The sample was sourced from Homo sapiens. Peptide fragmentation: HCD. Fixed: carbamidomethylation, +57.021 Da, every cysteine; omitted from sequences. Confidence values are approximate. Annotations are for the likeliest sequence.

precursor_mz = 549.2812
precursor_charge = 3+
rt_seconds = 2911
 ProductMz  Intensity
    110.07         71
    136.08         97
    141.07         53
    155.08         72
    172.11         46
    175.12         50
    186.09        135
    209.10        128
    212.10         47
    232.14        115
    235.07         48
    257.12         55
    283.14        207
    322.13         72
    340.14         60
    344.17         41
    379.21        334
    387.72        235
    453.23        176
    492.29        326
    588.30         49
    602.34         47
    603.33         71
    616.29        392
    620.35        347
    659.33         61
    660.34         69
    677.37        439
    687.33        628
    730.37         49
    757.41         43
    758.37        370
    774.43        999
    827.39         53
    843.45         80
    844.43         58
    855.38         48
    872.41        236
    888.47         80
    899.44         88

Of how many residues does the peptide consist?
15 residues in total.

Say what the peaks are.
175.12 is y1 +R | 232.14 is y2 +G | 379.21 is y3 +F | 492.29 is y4 +L | 620.35 is y5 +Q | 677.37 is y6 +G | 774.43 is y7 +P | 387.72 is y7(2+) | 888.47 is y8 +N | 209.10 is b2 +HA | 340.14 is b3 +M | 453.23 is b4 +L | 616.29 is b5 +Y | 687.33 is b6 +A | 344.17 is b6(2+) | 758.37 is b7 +A | 872.41 is b8 +N | 603.33 is y5-NH3 | 660.34 is y6-NH3 | 322.13 is b3-H2O | 855.38 is b8-NH3 | 588.30 is a5 | 659.33 is a6 | 730.37 is a7 | 155.08 is internal PG | 186.09 is internal AN | 212.10 is internal NP | 257.12 is internal AAN | 283.14 is internal ANP | 110.07 is immonium H | 136.08 is immonium Y

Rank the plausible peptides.
HAMLYAANPGQLFGR
Confidence in the match: confident, 99%
Not ruled out: none

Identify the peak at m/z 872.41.
m/z 872.41 corresponds to b8, i.e. the first 8 residues (HAMLYAAN), charge 1+.

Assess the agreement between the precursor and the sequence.
The theoretical m/z is 549.2804, which gives an error of +1.4 ppm.